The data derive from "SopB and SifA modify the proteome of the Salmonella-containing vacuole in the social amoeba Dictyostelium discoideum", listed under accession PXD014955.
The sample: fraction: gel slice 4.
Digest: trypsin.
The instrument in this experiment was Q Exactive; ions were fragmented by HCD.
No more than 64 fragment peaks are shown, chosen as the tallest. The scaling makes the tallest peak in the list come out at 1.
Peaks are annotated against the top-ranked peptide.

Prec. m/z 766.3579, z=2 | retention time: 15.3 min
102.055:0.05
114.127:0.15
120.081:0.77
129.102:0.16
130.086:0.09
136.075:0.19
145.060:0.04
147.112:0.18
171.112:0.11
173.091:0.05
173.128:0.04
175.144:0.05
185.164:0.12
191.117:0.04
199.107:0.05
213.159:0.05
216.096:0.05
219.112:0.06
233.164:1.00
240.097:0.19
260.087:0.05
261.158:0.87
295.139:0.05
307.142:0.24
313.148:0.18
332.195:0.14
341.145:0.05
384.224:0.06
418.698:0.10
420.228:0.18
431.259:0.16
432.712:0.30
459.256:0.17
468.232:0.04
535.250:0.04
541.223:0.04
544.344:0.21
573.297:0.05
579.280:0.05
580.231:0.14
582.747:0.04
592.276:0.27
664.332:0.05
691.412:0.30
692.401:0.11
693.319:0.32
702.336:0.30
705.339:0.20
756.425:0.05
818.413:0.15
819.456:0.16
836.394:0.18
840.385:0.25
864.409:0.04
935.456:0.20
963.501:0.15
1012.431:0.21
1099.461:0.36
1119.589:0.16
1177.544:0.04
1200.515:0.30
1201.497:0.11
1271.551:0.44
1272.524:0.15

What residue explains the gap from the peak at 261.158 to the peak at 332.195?
Delta = 71.037; match: alanine (A) (residue mass 71.037).

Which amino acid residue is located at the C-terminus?
Lysine, i.e. K.

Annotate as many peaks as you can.
mz,ion
147.11,y1 +K
307.14,y2 +C(cam)
420.23,y3 +L
535.25,y4 +D
592.28,y5 +G
693.32,y6 +T
840.39,y7 +F
1012.43,y8 +D(cam)
1099.46,y9 +S
1200.52,y10 +T
1271.55,y11 +A
261.16,b2 +LF
332.20,b3 +A
129.10,y1-H2O
130.09,y1-NH3
233.16,a2
173.09,AT internal
191.12,FA-CO internal
219.11,FA internal
260.09,SD(cam) internal
120.08,immonium F

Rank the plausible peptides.
LFATSD(cam)FTGDLC(cam)K (90%)

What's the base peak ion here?
The peak at m/z 233.164 comes from a2, that is, the first 2 residues (LF), charge 1+, minus CO.

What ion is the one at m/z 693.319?
m/z 693.319: y6, the last 6 residues (TGDLCK), charge 1+.

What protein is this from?
Major vault protein beta (mvpB, P54659, Dictyostelium discoideum), residues 558 to 570.